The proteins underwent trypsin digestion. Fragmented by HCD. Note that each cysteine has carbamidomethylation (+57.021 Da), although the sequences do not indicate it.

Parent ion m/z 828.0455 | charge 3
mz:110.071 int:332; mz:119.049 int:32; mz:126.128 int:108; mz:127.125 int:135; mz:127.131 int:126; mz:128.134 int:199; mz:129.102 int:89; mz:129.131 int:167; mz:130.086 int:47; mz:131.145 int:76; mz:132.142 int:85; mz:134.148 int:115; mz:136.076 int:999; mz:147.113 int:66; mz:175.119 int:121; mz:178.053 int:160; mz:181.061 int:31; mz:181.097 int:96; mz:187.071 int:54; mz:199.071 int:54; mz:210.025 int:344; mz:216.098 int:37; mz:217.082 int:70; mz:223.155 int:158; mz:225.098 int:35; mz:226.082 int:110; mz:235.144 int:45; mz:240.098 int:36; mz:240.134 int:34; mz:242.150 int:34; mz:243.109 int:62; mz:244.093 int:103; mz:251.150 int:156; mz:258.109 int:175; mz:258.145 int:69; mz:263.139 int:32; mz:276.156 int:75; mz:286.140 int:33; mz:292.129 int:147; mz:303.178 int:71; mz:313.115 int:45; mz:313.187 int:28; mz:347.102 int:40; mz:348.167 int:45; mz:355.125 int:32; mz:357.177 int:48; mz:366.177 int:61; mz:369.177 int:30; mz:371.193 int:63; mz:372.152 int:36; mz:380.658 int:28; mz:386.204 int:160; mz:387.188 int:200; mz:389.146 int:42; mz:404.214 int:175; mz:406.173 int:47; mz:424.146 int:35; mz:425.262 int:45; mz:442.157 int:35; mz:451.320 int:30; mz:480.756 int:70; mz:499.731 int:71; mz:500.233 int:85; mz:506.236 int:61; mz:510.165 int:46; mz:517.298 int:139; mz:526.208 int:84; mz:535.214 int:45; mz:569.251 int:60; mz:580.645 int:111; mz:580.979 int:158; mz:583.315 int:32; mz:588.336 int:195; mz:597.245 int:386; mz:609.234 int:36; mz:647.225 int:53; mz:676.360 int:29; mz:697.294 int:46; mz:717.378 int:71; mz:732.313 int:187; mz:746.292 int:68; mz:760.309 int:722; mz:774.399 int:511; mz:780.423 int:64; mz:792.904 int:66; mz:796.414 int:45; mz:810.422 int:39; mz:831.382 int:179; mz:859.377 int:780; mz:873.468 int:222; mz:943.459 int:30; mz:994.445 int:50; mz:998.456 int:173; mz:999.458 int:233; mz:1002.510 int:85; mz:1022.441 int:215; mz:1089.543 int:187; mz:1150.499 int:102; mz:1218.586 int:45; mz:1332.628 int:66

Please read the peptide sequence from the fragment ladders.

The precursor is at m/z 828.0455, its charge is 3+, and its neutral mass is 2481.115 Da.

y series | from C-terminus | start H2O + H+ (19.018):
y1 147.113: +128.095 = K
y2 276.156: +129.043 = E
y3 404.214: +128.058 = Q
y4 517.298: +113.084 = L/I
y5 588.336: +71.038 = A
y6 717.378: +129.042 = E
y7 774.399: +57.021 = G
y8 873.468: +99.069 = V
y9 1002.510: +129.042 = E
y10 1089.543: +87.033 = S
y11 1218.586: +129.043 = E
y12 1332.628: +114.042 = N
What is left from the last y ion to MH+: 1149.49 = residues left unassigned

b-ion series, N-terminus onward, starting at 1.007 (a proton):
b2 251.150: +250.143 = a mass that would fit H + L/I
b3 366.177: +115.027 = D
b4 526.208: +160.031 = C(+57.02)
b5 597.245: +71.037 = A
b6 760.309: +163.064 = Y
b7 859.377: +99.068 = V
b8 1022.441: +163.064 = Y
b9 1150.499: +128.058 = Q

Result: <250.143>DCAYVYQNESEVGEALQEK, incomplete where a mass is shown. L = Leu or Ile.

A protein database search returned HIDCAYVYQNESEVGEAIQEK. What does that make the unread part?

250.143 Da is HI, whose residues add up to 250.143.
Whole peptide: calculated 2481.112 Da, measured 2481.115.

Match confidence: 0.99
Peak annotations:
* 110.07 = imm. H
* 129.10 = y1-18
* 130.09 = y1-17
* 136.08 = imm. Y
* 147.11 = y1
* 187.07 = internal-GE
* 199.07 = internal-ES-18
* 216.10 = internal-NE-28
* 217.08 = internal-ES
* 223.16 = a2
* 226.08 = internal-NE-18
* 235.14 = internal-YV-28
* 240.10 = internal-QE-18
* 242.15 = internal-IQ
* 243.11 = internal-QN
* 244.09 = internal-NE
* 251.15 = b2
* 258.11 = internal-QE
* 258.15 = y2-18
* 263.14 = internal-YV
* 276.16 = y2
* 286.14 = internal-EVG
* 292.13 = internal-YQ
* 313.19 = internal-AIQ
* 347.10 = internal-DCA
* 348.17 = b3-18
* 357.18 = internal-VGEA
* 366.18 = b3
* 371.19 = internal-IQE
* 372.15 = internal-QNE
* 380.66 = b6^2
* 386.20 = y3-18
* 387.19 = y3-17
* 389.15 = internal-IDC
* 404.21 = y3
* 406.17 = internal-YQN
* 510.17 = internal-DCAY
* 517.30 = y4
* 526.21 = b4
* 535.21 = internal-YQNE
* 569.25 = a5
* 588.34 = y5
* 597.25 = b5
* 697.29 = b11^2
* 717.38 = y6
* 732.31 = a6
* 760.31 = b6
* 774.40 = y7
* 831.38 = a7
* 859.38 = b7
* 873.47 = y8
* 994.45 = a8
* 1002.51 = y9
* 1022.44 = b8
* 1089.54 = y10
* 1150.50 = b9
* 1218.59 = y11
* 1332.63 = y12